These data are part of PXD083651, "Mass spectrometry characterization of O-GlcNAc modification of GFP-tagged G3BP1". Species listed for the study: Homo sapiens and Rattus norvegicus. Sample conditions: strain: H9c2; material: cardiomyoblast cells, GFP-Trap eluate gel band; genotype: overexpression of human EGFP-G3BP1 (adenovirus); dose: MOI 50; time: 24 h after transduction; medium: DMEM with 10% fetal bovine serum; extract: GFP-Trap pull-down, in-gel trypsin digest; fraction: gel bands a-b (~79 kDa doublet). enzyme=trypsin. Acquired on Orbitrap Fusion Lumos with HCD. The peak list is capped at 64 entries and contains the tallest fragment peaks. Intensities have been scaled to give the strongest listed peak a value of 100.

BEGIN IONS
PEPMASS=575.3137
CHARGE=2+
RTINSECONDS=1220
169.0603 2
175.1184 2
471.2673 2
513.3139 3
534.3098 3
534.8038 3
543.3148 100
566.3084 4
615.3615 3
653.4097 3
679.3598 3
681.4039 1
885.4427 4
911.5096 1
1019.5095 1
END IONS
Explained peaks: y1 +R = 175.1184, y5 = 679.3598, b4 = 471.2673, b6 +PI = 681.4039, y5-CH4SO = 615.3615, y8-NH3 = 1019.5095, b8-CH4SO = 911.5096, a6 = 653.4097, precursor-CH4SO++ = 543.3148, precursor-H2O++ = 566.3084
What it could be:
1. LSNRPIM[Oxidation]FR, probability 0.85
2. something else, probability 0.15
Mods: oxidation on M7
Calculated mass: 1148.6124 Da
Precursor mass error: +0.3 ppm
Share of listed intensity explained: 89%
Bond coverage: 3 of 8
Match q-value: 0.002
Source protein: Ras GTPase-activating protein-binding protein 1 (G3BP1, Q13283)
Position in protein: 395-403
Organism: Homo sapiens
Peptide ends: one end was not made by the enzyme
Residues whose order the peaks leave open: L1-R4, P5-I6, M7-F8